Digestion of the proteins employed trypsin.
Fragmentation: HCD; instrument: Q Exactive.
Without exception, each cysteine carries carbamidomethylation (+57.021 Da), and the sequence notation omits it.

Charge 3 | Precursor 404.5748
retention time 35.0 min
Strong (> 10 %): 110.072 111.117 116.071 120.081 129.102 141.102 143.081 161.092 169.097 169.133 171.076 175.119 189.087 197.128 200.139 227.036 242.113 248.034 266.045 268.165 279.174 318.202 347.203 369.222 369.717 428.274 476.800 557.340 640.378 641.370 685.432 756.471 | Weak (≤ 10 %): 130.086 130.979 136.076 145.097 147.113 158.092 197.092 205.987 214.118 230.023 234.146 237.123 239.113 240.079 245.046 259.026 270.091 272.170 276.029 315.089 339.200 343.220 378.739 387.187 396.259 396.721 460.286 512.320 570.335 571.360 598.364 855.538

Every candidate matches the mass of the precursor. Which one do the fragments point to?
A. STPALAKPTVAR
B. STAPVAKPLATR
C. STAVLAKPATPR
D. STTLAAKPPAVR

Choose B, STAPVAKPLATR. The b and y ion matches total 6 for A, 14 for B, 5 for C and 3 for D.

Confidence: 99%
Labelled peaks:
mz,ion
175.119,y1
347.203,y3
460.286,y4
557.340,y5
279.174,y5^2+
685.432,y6
343.220,y6^2+
756.471,y7
378.739,y7^2+
855.538,y8
428.274,y8^2+
476.800,y9^2+
318.202,y9^3+
512.320,y10^2+
189.087,b2
158.092,y1-NH3
171.076,b2-H2O
242.113,b3-H2O
161.092,a2
268.165,APV internal
339.200,APVA internal
396.259,PVAK internal